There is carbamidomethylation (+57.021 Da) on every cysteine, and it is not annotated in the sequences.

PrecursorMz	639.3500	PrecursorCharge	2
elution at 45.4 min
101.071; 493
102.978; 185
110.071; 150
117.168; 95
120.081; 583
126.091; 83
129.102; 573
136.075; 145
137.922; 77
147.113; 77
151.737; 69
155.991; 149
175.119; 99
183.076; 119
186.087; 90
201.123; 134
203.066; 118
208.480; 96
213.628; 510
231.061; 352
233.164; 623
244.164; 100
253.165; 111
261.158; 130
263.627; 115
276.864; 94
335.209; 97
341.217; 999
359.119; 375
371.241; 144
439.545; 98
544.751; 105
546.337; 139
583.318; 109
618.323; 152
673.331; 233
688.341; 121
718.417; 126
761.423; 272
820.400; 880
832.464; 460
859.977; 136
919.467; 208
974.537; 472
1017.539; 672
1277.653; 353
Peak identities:
1017.54 → y(9)+
233.16 → a(2)+
120.08 → imm. F
101.07 → imm. Q
832.46 → y(7)+
761.42 → y(6)+
546.34 → y(4)+
261.16 → b(2)+
175.12 → y(1)+
Peptide: IFGQANTSLK(+43.01)R
Confidence: fairly confident, 90%
Lower-ranked matches: n/a
Modifications: carbamylation on K10 | Calculated mass: 1276.6888 Da | Error: -2.6 ppm | Backbone bonds with an ion: 5 of 10 | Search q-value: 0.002 | Protein match: Long-chain-fatty-acid--CoA ligase 1 (Acsl1, P41216) | Protein's organism: Mus musculus

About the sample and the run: Sample source (organism): Mus musculus. Protease: trypsin. These spectra were measured on Q Exactive.